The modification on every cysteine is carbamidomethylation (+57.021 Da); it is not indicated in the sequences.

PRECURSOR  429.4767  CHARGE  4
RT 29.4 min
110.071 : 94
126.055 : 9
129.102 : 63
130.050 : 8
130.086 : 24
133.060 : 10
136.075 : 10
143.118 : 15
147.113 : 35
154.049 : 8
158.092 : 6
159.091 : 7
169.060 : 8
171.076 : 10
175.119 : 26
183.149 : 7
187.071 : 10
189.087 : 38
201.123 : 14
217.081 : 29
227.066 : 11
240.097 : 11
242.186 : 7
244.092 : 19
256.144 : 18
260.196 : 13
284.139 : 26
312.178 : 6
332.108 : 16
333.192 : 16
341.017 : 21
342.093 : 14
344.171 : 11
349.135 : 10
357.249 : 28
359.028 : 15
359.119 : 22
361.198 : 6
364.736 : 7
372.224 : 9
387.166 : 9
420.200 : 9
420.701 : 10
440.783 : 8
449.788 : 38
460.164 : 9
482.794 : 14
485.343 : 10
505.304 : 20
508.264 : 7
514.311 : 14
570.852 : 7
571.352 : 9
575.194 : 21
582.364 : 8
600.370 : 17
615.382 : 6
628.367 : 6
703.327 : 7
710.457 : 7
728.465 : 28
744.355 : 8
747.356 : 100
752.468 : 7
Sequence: SEDQDLQ[Deamidated]GLKDKPLK
Chance of being right: 99%
Chemical formula: C73H123N19O28
Monoisotopic mass: 1713.8785 Da
Cleavages seen: 12 of 14
Species: Homo sapiens
Fragment annotation:
147.11,y1
260.20,y2
357.25,y3
485.34,y4
600.37,y5
728.47,y6
364.74,y6++
449.79,y8++
514.31,y9++
570.85,y10++
628.37,y11++
217.08,b2
332.11,b3
460.16,b4
575.19,b5
129.10,y1-H2O
130.09,y1-NH3
242.19,y2-H2O
582.36,y5-H2O
710.46,y6-H2O
440.78,y8-H2O++
505.30,y9-H2O++
189.09,a2
359.12,internal-DQD
372.22,internal-KDK
571.35,y10++ isotope

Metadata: Origin (species): Homo sapiens. Experimental condition: clinical group: histologically normal; time: adult; material: B cells; extract: basic reversed-phase peptide fractionation; method: basic reversed-phase fractionation, LTQ Orbitrap Elite; fraction: 14. Protein digestion was performed with trypsin. Fragmentation was done with HCD.